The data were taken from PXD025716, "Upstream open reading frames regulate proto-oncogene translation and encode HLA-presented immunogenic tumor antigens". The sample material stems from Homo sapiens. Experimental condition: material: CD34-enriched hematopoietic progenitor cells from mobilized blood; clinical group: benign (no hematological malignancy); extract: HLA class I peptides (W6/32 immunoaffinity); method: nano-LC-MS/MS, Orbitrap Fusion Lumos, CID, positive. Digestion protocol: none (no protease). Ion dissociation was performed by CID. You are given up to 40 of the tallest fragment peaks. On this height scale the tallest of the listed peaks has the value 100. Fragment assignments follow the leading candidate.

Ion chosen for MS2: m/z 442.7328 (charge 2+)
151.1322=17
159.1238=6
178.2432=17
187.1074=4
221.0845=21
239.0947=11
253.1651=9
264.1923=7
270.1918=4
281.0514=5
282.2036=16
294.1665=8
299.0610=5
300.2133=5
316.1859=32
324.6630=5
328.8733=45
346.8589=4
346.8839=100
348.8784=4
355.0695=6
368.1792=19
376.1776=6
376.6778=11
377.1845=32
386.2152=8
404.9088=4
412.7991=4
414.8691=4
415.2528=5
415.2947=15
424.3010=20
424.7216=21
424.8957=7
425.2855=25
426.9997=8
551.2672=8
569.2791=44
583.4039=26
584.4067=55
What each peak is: 316.1859 -> y3 +PSL, 294.1665 -> b2 +RH, 569.2791 -> b5 +STS, 377.1845 -> b7²⁺ +PS, 551.2672 -> b5-H2O, 324.6630 -> b6-H2O²⁺, 368.1792 -> b7-H2O²⁺
Best match: RHSTSPSL
Confidence: 0.90
Other candidates: n/a
Formula: C36H61N13O13 | Mass error: -0.1 ppm | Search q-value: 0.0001 | Species: Homo sapiens | Precursor neutral mass: 883.451 Da | Order not shown by the fragments: R1-H2, S3-S5, P6-S7